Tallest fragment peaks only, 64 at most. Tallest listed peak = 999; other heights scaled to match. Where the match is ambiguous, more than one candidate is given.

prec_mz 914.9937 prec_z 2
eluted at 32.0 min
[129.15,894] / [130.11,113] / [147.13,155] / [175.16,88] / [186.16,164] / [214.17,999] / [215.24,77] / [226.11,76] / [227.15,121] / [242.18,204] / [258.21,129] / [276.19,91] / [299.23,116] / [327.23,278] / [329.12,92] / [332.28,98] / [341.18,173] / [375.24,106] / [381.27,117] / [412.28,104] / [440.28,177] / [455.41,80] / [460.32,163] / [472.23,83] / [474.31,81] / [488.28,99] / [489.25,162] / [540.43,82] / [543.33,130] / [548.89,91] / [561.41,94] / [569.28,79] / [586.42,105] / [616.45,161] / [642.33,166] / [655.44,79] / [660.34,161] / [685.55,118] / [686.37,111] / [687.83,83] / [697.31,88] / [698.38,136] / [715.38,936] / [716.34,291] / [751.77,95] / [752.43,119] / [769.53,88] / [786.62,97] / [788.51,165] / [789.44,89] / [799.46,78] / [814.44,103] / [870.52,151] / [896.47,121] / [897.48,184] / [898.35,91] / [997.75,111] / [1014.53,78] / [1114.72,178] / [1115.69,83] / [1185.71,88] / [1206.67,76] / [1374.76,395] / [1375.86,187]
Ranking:
* [Carbamidomethyl]-VGLKPAYQTVPENVEK [medium, 70%]
* something unlisted [very low, 30%]
What each peak is: 147.13 [y1+] | 276.19 [y2+] | 375.24 [y3+] | 489.25 [y4+] | 715.38 [y6+] | 814.44 [y7+] | 1206.67 [y10+] | 1374.76 [y12+] | 687.83 [y12++] | 214.17 [b2+] | 327.23 [b3+] | 455.41 [b4+] | 1114.72 [b10+] | 258.21 [y2-H2O+] | 472.23 [y4-NH3+] | 698.38 [y6-NH3+] | 799.46 [y14-H2O++] | 769.53 [b7-NH3+] | 896.47 [b8-H2O+] | 129.15 [a1+] | 186.16 [a2+] | 299.23 [a3+] | 897.48 [b8-NH3+ or y8-H2O+] | 716.34 [y6+ iso1] | 1115.69 [b10+ iso1] | 1375.86 [y12+ iso1]

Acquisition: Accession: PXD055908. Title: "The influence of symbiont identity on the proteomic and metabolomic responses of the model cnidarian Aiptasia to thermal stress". This sample is of Exaiptasia diaphana origin. The study asks how the identity of the dinoflagellate symbiont (native Breviolum minutum versus non-native Symbiodinium microadriaticum or Durusdinium trenchii) shapes the host proteome and metabolome response of the anemone Aiptasia to heat stress. Inoculated anemones were kept at control temperature or ramped to 32 °C, with 5 replicate jars per symbiont and temperature, and the host fraction was analysed. Conditions of this sample: material: host tissue fraction (symbionts removed). Proteolytic enzyme: trypsin. Spectra were acquired by HCD fragmentation; the instrument was Orbitrap Fusion Lumos. Fragment tolerance: 0.5 m/z.